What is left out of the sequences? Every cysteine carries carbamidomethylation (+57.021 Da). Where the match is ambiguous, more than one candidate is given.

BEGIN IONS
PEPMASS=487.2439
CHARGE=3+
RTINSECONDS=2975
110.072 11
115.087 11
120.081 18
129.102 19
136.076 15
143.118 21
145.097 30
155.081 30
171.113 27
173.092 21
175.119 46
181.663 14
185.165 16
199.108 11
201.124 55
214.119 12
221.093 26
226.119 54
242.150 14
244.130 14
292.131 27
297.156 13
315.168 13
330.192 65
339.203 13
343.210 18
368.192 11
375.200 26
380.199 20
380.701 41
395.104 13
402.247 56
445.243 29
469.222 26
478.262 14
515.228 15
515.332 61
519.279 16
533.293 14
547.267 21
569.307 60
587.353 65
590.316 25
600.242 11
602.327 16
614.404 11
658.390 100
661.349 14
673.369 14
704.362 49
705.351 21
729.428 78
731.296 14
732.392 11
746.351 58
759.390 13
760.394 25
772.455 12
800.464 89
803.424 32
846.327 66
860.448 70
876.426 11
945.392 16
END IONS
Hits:
1) GRADDTDDVILNR | firm
Formula: C58H98N20O24
Calculated mass: 1458.7063 Da
Share of listed intensity explained: 19%
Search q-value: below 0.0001
Protein: Adenylate kinase (adk, P9WKF5)
Protein's organism: Mycobacterium tuberculosis
What each peak is: 729.428 is y6 | 846.327 is b8 | 515.332 is y4 | 402.247 is y3 | 175.119 is y1 | 945.392 is b9 | 515.228 is b5 | 731.296 is b7 | 614.404 is y5
Likely co-fragmented peptide: ATAAAVLAER/2 at m/z 486.78, with 173.092 is b2 | 244.130 is b3 | 315.168 is b4 | 375.200 is y3 | 587.353 is y5 | 658.390 is y6 | 800.464 is y8

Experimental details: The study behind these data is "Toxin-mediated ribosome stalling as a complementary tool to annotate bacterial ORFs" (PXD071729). This sample is of Mycobacterium tuberculosis H37Rv origin. Enzymatic digestion was performed using trypsin. These spectra were measured on Orbitrap Eclipse.